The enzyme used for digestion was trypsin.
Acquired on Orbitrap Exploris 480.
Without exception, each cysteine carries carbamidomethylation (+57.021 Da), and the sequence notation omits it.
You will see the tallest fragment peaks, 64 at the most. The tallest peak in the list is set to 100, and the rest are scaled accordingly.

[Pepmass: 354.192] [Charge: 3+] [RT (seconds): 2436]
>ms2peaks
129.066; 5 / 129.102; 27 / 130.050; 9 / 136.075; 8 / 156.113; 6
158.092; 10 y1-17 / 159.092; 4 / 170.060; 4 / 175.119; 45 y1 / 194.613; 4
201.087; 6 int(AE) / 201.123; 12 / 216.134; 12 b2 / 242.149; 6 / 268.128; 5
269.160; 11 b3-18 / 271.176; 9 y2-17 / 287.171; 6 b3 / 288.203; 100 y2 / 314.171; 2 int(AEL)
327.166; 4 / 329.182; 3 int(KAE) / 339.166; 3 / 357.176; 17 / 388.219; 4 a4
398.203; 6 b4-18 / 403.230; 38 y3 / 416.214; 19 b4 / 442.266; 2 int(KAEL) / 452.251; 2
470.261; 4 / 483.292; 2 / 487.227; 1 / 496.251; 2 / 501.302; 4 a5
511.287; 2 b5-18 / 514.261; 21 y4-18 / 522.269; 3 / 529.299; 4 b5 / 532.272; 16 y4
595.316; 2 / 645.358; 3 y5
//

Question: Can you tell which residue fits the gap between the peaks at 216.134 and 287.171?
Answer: The two peaks differ by 71.037; this matches alanine (A), residue mass 71.037.

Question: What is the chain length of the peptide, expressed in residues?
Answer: Length: 9 residues.

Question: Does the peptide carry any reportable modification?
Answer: None.

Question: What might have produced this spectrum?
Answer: SKAELEDLR
Match probability: 99%
Other contenders: none

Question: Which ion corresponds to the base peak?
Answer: At m/z 288.203: y2, corresponding to the last 2 residues (LR), charge 1+.

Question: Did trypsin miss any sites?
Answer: 1 (after K2).